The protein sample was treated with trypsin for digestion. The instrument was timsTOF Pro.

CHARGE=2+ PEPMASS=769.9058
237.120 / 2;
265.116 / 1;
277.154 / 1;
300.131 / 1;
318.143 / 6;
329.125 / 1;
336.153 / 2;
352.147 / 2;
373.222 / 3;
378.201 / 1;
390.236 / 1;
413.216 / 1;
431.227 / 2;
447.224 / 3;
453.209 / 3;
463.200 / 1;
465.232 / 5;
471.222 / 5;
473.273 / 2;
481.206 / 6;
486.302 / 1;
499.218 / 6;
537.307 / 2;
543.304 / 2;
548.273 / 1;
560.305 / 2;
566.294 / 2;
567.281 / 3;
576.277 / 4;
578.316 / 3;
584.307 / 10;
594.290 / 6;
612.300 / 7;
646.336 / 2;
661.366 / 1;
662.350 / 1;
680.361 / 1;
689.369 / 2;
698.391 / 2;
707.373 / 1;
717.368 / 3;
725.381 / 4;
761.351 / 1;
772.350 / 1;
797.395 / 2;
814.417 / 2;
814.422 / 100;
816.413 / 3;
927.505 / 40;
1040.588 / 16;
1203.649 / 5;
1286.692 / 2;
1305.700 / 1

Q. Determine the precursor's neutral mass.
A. The calculation (m/z − 1.00728) × 2 returns 1537.797 Da.

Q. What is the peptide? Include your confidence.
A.
1. FSTYILPAC[Carbamidomethyl]LPTR | 99%

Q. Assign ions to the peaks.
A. 373.22 y3, 486.30 y4, 646.34 y5, 717.37 y6, 814.42 y7, 927.51 y8, 1040.59 y9, 1203.65 y10, 336.15 b3, 499.22 b4, 612.30 b5, 725.38 b6, 797.40 y7-NH3, 1286.69 y11-H2O, 318.14 b3-H2O, 481.21 b4-H2O, 594.29 b5-H2O, 707.37 b6-H2O, 471.22 a4, 584.31 a5, 237.12 int TY-CO, 265.12 int TY, 277.15 int YI, 329.13 int PAC[Carbamidomethyl], 352.15 int STY, 378.20 int TYI, 390.24 int YIL, 465.23 int STYI

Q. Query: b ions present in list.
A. b3, b4, b5 and b6.

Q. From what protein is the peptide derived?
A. Vitamin K-dependent protein C (A0A8C2A2P2, Cyprinus carpio), residues 295 to 307 (shared; other genes: 5).

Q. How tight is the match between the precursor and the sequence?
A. A theoretical m/z of 769.9054 puts the error at +0.5 ppm.

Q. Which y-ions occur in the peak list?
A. y3, y4, y5, y6, y7, y8, y9 and y10.